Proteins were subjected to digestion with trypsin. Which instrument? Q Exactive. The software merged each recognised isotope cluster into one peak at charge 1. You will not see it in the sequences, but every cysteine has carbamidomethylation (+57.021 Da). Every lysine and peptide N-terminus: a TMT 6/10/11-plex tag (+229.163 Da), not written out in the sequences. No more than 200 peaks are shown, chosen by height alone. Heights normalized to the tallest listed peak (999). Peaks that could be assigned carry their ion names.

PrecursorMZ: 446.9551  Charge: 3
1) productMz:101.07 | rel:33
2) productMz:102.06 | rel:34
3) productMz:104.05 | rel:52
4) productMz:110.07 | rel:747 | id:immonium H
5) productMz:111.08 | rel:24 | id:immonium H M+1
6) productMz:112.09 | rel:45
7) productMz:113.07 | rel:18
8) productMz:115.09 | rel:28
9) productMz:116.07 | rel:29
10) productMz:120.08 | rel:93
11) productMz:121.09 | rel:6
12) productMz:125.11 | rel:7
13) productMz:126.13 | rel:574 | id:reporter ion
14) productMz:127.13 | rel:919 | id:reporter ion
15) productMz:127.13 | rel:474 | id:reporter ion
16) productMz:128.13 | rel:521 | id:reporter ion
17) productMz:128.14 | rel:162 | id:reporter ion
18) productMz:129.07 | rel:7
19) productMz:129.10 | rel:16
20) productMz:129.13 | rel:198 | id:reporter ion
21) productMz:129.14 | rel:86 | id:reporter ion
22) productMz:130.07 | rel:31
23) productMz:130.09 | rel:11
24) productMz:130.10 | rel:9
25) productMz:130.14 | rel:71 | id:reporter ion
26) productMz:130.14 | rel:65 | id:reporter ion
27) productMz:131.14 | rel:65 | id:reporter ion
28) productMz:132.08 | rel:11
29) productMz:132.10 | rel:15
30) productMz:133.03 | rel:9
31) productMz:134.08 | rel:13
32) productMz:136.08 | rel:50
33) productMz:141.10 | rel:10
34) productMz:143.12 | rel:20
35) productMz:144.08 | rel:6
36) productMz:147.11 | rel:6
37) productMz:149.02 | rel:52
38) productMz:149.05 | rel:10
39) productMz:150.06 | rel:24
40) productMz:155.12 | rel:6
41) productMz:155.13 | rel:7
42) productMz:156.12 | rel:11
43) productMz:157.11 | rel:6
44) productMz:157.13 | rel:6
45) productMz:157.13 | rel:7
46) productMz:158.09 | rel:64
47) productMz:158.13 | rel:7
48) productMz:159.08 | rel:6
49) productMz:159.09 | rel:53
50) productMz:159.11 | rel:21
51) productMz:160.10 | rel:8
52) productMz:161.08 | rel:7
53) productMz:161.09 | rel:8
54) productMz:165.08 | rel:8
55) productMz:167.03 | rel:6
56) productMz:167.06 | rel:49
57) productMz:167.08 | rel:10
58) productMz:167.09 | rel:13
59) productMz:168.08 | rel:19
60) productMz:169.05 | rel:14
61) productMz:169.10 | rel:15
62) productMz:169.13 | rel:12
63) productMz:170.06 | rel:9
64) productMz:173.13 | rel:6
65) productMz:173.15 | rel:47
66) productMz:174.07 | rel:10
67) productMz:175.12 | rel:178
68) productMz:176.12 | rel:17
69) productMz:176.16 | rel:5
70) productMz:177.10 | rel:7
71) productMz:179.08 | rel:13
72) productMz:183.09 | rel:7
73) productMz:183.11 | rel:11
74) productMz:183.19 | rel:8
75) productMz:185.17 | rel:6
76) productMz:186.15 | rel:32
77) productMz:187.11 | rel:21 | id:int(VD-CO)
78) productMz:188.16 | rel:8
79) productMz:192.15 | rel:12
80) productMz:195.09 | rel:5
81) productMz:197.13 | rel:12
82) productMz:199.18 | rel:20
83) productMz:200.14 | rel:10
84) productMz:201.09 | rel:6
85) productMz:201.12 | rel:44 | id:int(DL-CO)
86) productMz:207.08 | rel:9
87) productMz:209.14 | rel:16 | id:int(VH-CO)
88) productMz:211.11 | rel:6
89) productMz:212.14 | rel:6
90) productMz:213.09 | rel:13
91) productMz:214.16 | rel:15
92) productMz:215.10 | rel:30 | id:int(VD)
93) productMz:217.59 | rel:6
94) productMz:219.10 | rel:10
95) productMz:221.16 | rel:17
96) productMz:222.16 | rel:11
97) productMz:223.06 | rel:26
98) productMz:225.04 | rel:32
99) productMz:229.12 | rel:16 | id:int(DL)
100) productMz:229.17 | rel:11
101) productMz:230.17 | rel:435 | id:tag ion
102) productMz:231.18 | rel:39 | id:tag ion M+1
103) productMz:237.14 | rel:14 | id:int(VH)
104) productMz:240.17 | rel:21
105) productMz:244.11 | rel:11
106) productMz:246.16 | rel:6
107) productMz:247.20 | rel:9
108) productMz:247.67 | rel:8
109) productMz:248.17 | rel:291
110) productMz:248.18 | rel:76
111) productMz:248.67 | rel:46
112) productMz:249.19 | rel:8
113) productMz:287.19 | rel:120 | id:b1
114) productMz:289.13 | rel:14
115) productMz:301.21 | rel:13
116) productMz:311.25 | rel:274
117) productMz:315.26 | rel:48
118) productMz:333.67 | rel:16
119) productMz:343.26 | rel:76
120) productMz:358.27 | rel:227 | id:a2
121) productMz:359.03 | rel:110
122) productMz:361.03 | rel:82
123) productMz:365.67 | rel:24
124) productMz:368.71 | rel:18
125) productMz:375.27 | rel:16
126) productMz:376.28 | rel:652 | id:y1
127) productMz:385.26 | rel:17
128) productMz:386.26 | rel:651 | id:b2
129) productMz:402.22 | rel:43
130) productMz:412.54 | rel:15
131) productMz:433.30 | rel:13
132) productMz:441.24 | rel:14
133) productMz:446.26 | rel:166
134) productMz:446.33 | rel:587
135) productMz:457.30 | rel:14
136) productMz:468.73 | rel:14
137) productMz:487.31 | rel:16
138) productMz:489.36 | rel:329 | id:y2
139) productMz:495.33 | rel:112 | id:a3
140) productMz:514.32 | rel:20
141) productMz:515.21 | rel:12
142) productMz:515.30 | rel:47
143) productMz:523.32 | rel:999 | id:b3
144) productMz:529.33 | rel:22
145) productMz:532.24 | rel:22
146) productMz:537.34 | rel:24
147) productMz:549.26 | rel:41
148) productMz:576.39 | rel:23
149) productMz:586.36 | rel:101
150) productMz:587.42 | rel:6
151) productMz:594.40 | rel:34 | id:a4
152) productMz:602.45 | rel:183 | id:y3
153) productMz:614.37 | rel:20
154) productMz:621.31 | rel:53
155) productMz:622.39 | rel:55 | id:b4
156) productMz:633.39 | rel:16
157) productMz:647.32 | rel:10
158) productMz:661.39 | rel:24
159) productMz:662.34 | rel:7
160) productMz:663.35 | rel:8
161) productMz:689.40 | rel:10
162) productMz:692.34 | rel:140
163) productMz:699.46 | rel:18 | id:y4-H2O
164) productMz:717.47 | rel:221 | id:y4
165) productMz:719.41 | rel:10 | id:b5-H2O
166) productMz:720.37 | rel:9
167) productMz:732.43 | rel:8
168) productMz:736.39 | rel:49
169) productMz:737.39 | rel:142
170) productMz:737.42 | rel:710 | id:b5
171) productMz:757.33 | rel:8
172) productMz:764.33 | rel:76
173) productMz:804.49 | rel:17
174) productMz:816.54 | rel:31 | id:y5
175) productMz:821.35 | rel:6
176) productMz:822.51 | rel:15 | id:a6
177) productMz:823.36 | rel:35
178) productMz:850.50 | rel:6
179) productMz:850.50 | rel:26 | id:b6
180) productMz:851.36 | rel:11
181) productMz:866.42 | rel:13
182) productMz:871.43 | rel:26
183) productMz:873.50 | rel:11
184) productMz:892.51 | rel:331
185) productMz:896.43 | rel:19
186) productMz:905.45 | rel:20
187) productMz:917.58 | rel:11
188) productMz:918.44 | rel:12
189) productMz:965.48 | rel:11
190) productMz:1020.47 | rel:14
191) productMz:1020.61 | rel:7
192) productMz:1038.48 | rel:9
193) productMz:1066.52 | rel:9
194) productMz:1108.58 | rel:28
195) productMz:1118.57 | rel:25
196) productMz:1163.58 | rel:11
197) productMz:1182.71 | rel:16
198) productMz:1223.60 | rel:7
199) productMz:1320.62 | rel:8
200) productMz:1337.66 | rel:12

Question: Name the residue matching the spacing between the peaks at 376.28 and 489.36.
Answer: Here the gap is 113.08, a match for leucine or isoleucine (L/I) with its residue mass of 113.08.

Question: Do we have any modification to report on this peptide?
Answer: None.

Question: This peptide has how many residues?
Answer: A total of 8 residues.

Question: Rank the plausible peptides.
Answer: GVHVDLIK (prob. 99%)